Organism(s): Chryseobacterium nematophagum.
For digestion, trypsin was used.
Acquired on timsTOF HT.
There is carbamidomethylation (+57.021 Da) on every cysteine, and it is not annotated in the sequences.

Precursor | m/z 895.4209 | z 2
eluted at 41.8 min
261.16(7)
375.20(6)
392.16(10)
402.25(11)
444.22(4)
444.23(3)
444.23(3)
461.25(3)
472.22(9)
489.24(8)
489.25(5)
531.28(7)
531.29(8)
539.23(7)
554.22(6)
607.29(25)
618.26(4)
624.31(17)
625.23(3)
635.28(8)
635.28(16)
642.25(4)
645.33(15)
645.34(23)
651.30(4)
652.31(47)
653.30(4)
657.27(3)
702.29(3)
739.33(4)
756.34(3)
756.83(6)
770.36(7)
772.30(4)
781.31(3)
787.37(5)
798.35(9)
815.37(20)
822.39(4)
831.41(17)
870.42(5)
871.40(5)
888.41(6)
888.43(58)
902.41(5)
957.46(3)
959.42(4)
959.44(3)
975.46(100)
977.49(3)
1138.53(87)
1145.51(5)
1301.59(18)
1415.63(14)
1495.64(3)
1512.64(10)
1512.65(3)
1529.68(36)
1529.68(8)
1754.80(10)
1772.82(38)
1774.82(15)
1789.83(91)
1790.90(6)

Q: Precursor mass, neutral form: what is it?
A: 1788.827 Da, calculated as (m/z − 1.00728) × 2.

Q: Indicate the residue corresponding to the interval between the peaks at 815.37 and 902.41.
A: The two peaks differ by 87.04; this matches serine (S), residue mass 87.03.

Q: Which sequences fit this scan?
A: FINNYYSGWNENIR
How sure: 0.99

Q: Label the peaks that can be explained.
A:
y3 402.25
y4 531.29
y5 645.34
y6 831.41
y7 888.43
y8 975.46
y9 1138.53
y10 1301.59
y10^2 651.30
y11 1415.63
y12 1529.68
b2 261.16
b3 375.20
b4 489.24
b5 652.31
b6 815.37
b7 902.41
b8 959.42
b9 1145.51
y7-H2O 870.42
y7-NH3 871.40
y8-H2O 957.46
y12-NH3 1512.65
y12-H2O^2 756.34
y12-NH3^2 756.83
b4-NH3 472.22
b5-NH3 635.28
b6-NH3 798.35
a4 461.25
a5 624.31
a6 787.37
precursor 1789.83
internal NNY 392.16

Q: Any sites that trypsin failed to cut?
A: The peptide contains none.

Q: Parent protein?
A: Alpha/beta hydrolase (D1632_03905, A0A3M7LG72), residues 45 to 58 (other genes whose proteins hold it: 1).

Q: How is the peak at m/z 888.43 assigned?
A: For m/z 888.43, the assignment is y7: the last 7 residues (GWNENIR), charge 1+.